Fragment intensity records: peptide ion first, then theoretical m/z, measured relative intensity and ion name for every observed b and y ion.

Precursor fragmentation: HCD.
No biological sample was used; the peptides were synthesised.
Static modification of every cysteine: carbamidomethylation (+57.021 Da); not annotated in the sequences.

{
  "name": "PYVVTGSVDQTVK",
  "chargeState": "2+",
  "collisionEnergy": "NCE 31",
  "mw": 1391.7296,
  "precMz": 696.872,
  "mz_array": [147.113, 246.181, 261.123, 347.229, 360.192, 417.222, 459.260, 475.287, 560.308, 566.814, 590.314, 617.329, 689.383, 704.361, 776.415, 833.436, 918.457, 934.484, 1033.552, 1132.621, 1246.631, 1295.684],
  "intensity_array": [12.00, 3.00, 100.00, 4.00, 75.98, 1.00, 17.00, 10.00, 5.00, 2.00, 7.00, 4.00, 4.00, 1.00, 8.00, 36.01, 1.00, 62.99, 48.00, 37.01, 1.00, 9.00],
  "ann": ["y1", "y2", "b2", "y3", "b3", "y8++", "b4", "y4", "b5", "y11++", "y5", "b6", "y6", "b7", "y7", "y8", "b9", "y9", "y10", "y11", "b12", "y12"]
}

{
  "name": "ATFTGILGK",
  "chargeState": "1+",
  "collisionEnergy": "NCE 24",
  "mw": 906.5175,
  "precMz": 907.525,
  "mz_array": [317.218, 421.208, 430.302, 478.230, 487.324, 588.372, 591.314, 704.398, 735.440, 761.419],
  "intensity_array": [77.00, 7.00, 16.00, 37.99, 32.01, 41.99, 100.00, 83.01, 30.00, 26.00],
  "ann": ["y3", "b4", "y4", "b5", "y5", "y6", "b6", "b7", "y7", "b8"]
}

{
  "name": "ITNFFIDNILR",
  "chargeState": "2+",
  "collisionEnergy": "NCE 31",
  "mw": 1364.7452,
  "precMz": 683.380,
  "mz_array": [175.119, 215.139, 288.203, 329.182, 401.287, 476.250, 515.330, 519.293, 623.319, 630.357, 743.441, 890.509, 965.473, 1037.578, 1151.621, 1252.668],
  "intensity_array": [13.00, 18.99, 6.00, 16.00, 3.00, 8.00, 31.01, 1.00, 3.00, 41.99, 72.02, 100.00, 1.00, 40.99, 50.00, 18.01],
  "ann": ["y1", "b2", "y2", "b3", "y3", "b4", "y4", "y8++", "b5", "y5", "y6", "y7", "b8", "y8", "y9", "y10"]
}

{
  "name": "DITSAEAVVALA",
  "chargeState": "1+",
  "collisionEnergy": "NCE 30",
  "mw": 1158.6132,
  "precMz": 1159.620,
  "mz_array": [330.166, 488.235, 617.278, 688.315, 787.383, 886.452, 957.489],
  "intensity_array": [8.00, 13.00, 35.01, 100.00, 58.01, 25.00, 10.00],
  "ann": ["b3", "b5", "b6", "b7", "b8", "b9", "b10"]
}

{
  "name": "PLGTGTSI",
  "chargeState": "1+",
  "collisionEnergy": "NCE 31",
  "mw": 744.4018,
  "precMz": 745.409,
  "mz_array": [211.144, 219.134, 268.166, 320.182, 369.213, 377.203, 426.235, 478.251, 527.282, 535.272, 648.356],
  "intensity_array": [79.00, 36.01, 100.00, 18.01, 85.01, 11.00, 37.01, 33.01, 54.00, 60.99, 35.01],
  "ann": ["b2", "y2", "b3", "y3", "b4", "y4", "b5", "y5", "b6", "y6", "y7"]
}

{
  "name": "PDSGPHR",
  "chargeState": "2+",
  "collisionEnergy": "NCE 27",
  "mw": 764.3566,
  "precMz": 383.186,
  "mz_array": [175.119, 213.087, 277.146, 300.119, 312.178, 334.659, 409.231, 466.252, 553.284, 668.311],
  "intensity_array": [18.01, 31.01, 13.00, 7.00, 3.00, 6.00, 16.00, 17.00, 87.99, 100.00],
  "ann": ["y1", "b2", "y5++", "b3", "y2", "y6++", "y3", "y4", "y5", "y6"]
}

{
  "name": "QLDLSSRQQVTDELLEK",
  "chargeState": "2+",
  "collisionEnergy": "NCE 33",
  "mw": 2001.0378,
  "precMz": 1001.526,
  "mz_array": [147.113, 242.150, 276.155, 357.177, 389.239, 502.324, 631.366, 686.347, 746.393, 750.868, 807.410, 823.441, 847.441, 928.485, 937.497, 1056.543, 1155.612, 1371.686, 1500.729],
  "intensity_array": [77.93, 11.77, 82.37, 22.06, 97.07, 48.54, 54.39, 26.46, 14.71, 100.00, 26.46, 75.00, 17.65, 17.65, 47.07, 19.12, 41.19, 52.93, 25.00],
  "ann": ["y1", "b2", "y2", "b3", "y3", "y4", "y5", "b12++", "y6", "b13++", "b14++", "y14++", "y7", "b8", "y16++", "b9", "b10", "b12", "b13"]
}

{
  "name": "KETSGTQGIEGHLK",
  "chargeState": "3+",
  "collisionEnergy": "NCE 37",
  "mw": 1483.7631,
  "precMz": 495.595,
  "mz_array": [147.113, 227.642, 258.145, 260.197, 292.164, 302.650, 348.706, 359.193, 395.190, 397.256, 446.225, 454.277, 503.246, 520.280, 583.320, 604.294, 696.404, 732.352, 753.425, 789.374, 881.484, 902.458, 1039.553, 1088.522],
  "intensity_array": [16.00, 2.00, 11.00, 24.00, 1.00, 6.00, 3.00, 11.00, 4.00, 21.00, 7.00, 56.01, 29.00, 2.00, 100.00, 28.00, 18.01, 3.00, 72.02, 21.00, 3.00, 1.00, 2.00, 2.00],
  "ann": ["y1", "y4++", "b2", "y2", "y5++", "b6++", "y6++", "b3", "b8++", "y3", "b4", "y4", "b5", "y10++", "y5", "b6", "y6", "b7", "y7", "b8", "y8", "b9", "y10", "b11"]
}

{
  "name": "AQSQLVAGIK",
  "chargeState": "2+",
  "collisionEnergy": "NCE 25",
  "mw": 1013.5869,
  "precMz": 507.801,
  "mz_array": [147.113, 200.103, 287.135, 317.218, 388.255, 408.253, 415.194, 472.282, 487.324, 528.278, 600.408, 627.346, 728.466, 815.499, 868.489],
  "intensity_array": [6.00, 64.99, 7.00, 6.00, 12.00, 3.00, 1.00, 7.00, 12.00, 2.00, 13.00, 1.00, 12.00, 100.00, 1.00],
  "ann": ["y1", "b2", "b3", "y3", "y4", "y8++", "b4", "y9++", "y5", "b5", "y6", "b6", "y7", "y8", "b9"]
}

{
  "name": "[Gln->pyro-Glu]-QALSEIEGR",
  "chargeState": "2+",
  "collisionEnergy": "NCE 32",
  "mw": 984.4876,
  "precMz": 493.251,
  "mz_array": [175.119, 183.076, 232.140, 296.160, 361.183, 383.193, 474.267, 512.235, 603.310, 690.342, 803.426],
  "intensity_array": [17.00, 5.00, 49.00, 22.00, 73.00, 18.99, 100.00, 4.00, 72.02, 99.02, 4.00],
  "ann": ["y1", "b2", "y2", "b3", "y3", "b4", "y4", "b5", "y5", "y6", "y7"]
}

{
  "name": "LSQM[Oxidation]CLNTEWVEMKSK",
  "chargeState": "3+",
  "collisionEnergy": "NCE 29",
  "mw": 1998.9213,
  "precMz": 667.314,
  "mz_array": [147.113, 201.123, 234.145, 329.182, 361.199, 362.240, 454.239, 476.217, 493.280, 569.284, 622.323, 626.306, 636.248, 682.848, 721.391, 749.332, 762.863, 836.381, 863.375, 883.899, 900.410, 907.471, 943.926, 1036.513, 1093.465, 1137.561, 1251.604, 1364.688, 1524.719],
  "intensity_array": [25.81, 32.25, 25.81, 9.68, 6.45, 16.13, 35.47, 16.13, 41.94, 16.13, 90.33, 19.36, 16.13, 12.90, 96.78, 12.90, 35.47, 45.17, 16.13, 6.45, 19.36, 100.00, 35.47, 25.81, 9.68, 22.58, 19.36, 6.45, 3.23],
  "ann": ["y1", "b2", "y2", "b3", "y6++", "y3", "y7++", "b4", "y4", "y9++", "y5", "y10++", "b5", "y11++", "y6", "b6", "y12++", "y13++", "b7", "b14++", "y14++", "y7", "y15++", "y8", "b9", "y9", "y10", "y11", "y12"]
}

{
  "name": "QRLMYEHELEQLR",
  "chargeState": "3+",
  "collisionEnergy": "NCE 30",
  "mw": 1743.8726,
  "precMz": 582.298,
  "mz_array": [175.119, 288.203, 398.251, 416.262, 462.749, 479.732, 527.270, 529.292, 544.253, 545.304, 600.795, 608.801, 658.388, 665.316, 674.322, 692.355, 729.346, 787.431, 821.397, 924.490, 958.456],
  "intensity_array": [23.00, 6.00, 4.00, 18.01, 71.00, 91.02, 5.00, 14.00, 83.98, 50.00, 18.01, 4.00, 100.00, 17.00, 4.00, 23.00, 11.00, 91.02, 100.00, 18.01, 4.00],
  "ann": ["y1", "y2", "b3", "y3", "y7++", "b7++", "y8++", "b4", "b8++", "y4", "b9++", "y9++", "y5", "b10++", "y10++", "b5", "b11++", "y6", "b6", "y7", "b7"]
}

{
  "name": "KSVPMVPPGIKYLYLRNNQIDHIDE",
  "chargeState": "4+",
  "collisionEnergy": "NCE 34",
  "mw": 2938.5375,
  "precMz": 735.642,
  "mz_array": [148.060, 216.134, 263.087, 315.203, 370.212, 376.171, 412.255, 513.230, 525.299, 543.296, 628.257, 642.364, 645.330, 733.742, 734.383, 739.417, 741.341, 766.734, 799.757, 809.779, 821.913, 836.470, 855.465, 875.788, 893.491, 903.444, 931.502, 967.492, 1006.575, 1052.545, 1097.486, 1101.071, 1149.598, 1199.132, 1214.164],
  "intensity_array": [16.00, 22.00, 30.01, 64.02, 2.00, 10.00, 12.01, 46.00, 10.00, 36.01, 20.00, 81.99, 4.00, 4.00, 24.01, 4.00, 8.00, 100.00, 6.00, 12.01, 12.01, 16.00, 6.00, 14.00, 85.98, 20.00, 4.00, 12.01, 10.00, 12.01, 4.00, 32.01, 69.99, 6.00, 6.00],
  "ann": ["y1", "b2", "y2", "b3", "b7++", "y3", "b4", "y4", "b14+++", "b5", "y5", "b6", "y15+++", "b19+++", "y18+++", "b7", "y6", "y19+++", "y20+++", "b21+++", "y13++", "b8", "b22+++", "y22+++", "b9", "y14++", "b24+++", "y15++", "b10", "y17++", "y9", "y18++", "y19++", "y20++", "b21++"]
}

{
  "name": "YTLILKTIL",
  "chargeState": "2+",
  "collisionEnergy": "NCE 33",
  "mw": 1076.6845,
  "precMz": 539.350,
  "mz_array": [132.102, 245.186, 265.118, 346.234, 350.752, 378.202, 407.294, 474.329, 491.286, 587.413, 604.370, 700.497, 732.465, 813.581, 833.513, 914.628, 946.597],
  "intensity_array": [43.99, 11.00, 91.99, 7.00, 2.00, 21.00, 2.00, 68.99, 18.01, 100.00, 8.00, 48.00, 5.00, 46.00, 34.01, 11.00, 4.00],
  "ann": ["y1", "y2", "b2", "y3", "y6++", "b3", "y7++", "y4", "b4", "y5", "b5", "y6", "b6", "y7", "b7", "y8", "b8"]
}